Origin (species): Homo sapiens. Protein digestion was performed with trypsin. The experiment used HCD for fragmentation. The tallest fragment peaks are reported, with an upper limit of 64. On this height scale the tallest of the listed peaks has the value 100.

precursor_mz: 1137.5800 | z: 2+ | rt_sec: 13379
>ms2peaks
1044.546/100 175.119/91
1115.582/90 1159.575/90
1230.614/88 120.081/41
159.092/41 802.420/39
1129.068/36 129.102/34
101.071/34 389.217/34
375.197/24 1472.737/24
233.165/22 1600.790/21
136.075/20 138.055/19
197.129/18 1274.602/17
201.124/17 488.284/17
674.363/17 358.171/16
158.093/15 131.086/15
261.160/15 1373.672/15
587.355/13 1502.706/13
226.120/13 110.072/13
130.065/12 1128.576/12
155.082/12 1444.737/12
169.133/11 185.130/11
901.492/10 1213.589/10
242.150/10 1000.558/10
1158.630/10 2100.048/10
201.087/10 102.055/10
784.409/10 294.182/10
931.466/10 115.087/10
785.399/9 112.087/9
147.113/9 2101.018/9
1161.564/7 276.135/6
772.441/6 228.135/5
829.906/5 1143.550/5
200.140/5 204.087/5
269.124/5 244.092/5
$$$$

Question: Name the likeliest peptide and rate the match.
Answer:
1. LFQLNREVDDLEQWIAER [0.99]

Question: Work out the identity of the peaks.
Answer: imm. Q (101.071), imm. E (102.055), imm. R-NH3 (112.087), imm. F (120.081), y1-NH3 (158.093), imm. W (159.092), y1 (175.119), internal-IA (185.130), internal-LN-CO (200.140), internal-AE (201.087), internal-LN (228.135), a2 (233.165), internal-QL (242.150), b2 (261.160), internal-FQ (276.135), y3-NH3 (358.171), y3 (375.197), b3 (389.217), y4 (488.284), y5 (674.363), b6 (772.441), y6-H2O (784.409), y6-NH3 (785.399), y6 (802.420), y13²⁺ (829.906), b7 (901.492), y7 (931.466), b8 (1000.558), y8 (1044.546), b9 (1115.582), precursor-H2O²⁺ (1128.576), precursor-NH3²⁺ (1129.068), y9 (1159.575), b10-NH3 (1213.589), b10 (1230.614), y10 (1274.602), y11 (1373.672), a12 (1444.737), b12 (1472.737), y12 (1502.706), b13 (1600.790), b17 (2100.048)

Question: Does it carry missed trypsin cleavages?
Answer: 1 (after R6).

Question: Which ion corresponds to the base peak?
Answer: m/z 1044.546 is assigned as y8, that is, the last 8 residues (LEQWIAER), charge 1+.

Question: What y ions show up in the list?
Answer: y1, y3, y4, y5, y6, y7, y8, y9, y10, y11, y12 and y13.

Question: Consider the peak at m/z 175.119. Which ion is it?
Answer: What appears at m/z 175.119 is y1, namely the last residue (R), charge 1+.